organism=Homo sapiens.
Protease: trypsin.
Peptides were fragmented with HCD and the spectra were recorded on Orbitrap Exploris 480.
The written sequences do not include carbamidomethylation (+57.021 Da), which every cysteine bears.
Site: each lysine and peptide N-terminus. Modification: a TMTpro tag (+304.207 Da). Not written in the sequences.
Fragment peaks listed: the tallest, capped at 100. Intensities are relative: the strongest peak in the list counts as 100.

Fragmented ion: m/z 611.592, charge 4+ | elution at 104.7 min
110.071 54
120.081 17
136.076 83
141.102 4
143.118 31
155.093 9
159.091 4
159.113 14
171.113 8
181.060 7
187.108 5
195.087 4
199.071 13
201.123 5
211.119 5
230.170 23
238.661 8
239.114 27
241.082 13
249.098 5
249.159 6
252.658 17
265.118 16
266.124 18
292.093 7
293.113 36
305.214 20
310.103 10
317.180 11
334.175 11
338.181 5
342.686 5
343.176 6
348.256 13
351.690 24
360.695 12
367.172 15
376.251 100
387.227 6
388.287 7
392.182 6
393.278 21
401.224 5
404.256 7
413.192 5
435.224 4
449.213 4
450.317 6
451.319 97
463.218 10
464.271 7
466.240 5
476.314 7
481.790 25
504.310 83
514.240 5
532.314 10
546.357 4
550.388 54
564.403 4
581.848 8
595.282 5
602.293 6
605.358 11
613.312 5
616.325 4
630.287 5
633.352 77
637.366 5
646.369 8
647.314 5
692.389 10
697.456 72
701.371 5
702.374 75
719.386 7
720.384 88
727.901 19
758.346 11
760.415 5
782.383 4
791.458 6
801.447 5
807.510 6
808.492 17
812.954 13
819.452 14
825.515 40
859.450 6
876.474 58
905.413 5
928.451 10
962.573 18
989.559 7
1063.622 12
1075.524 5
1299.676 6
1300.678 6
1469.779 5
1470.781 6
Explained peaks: {"110.07": "immonium H", "120.08": "immonium F", "136.08": "immonium Y", "143.12": "GI-CO internal", "159.11": "SV-CO internal", "171.11": "GI internal", "187.11": "SV internal", "201.12": "VT internal", "211.12": "TH-CO internal", "239.11": "TH internal", "265.12": "YE-CO internal", "266.12": "HQ internal", "293.11": "YE internal", "305.21": "whole tag", "334.18": "GIY internal", "338.18": "VTH internal", "348.26": "a1", "367.17": "THQ internal", "376.25": "b1", "392.18": "YEV internal", "413.19": "HQF internal", "451.32": "y1", "463.22": "GIYE internal", "466.24": "VTHQ internal", "476.31": "a2", "481.79": "y5^2", "504.31": "b2", "514.24": "THQF internal", "532.31": "y6^2", "550.39": "y2", "581.85": "y7^2", "605.36": "a3", "616.33": "b3-NH3", "633.35": "b3", "637.37": "y8-H2O^2", "646.37": "y8^2", "692.39": "a4", "697.46": "y3", "702.37": "b4-H2O", "719.39": "y9-NH3^2", "720.38": "b4", "727.90": "y9^2", "791.46": "a5", "801.45": "b5-H2O", "808.49": "y4-NH3", "812.95": "y11^2", "819.45": "b5", "825.52": "y4", "859.45": "b6-NH3", "876.47": "b6", "962.57": "y5", "989.56": "b7", "1063.62": "y6"}
Top candidate: AQESVGIYEVTHQFVK
Posterior probability: 99%
Not ruled out: none found
Mods: only the fixed ones; Chemical formula: C99[13C]14H177N23[15N]4O32; Intensity explained: 79%; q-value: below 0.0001; From protein: CXXC motif containing zinc binding protein (CZIB, Q9NWV4); Organism: Homo sapiens; Neutral mass: 2442.339 Da; Order not shown by the fragments: none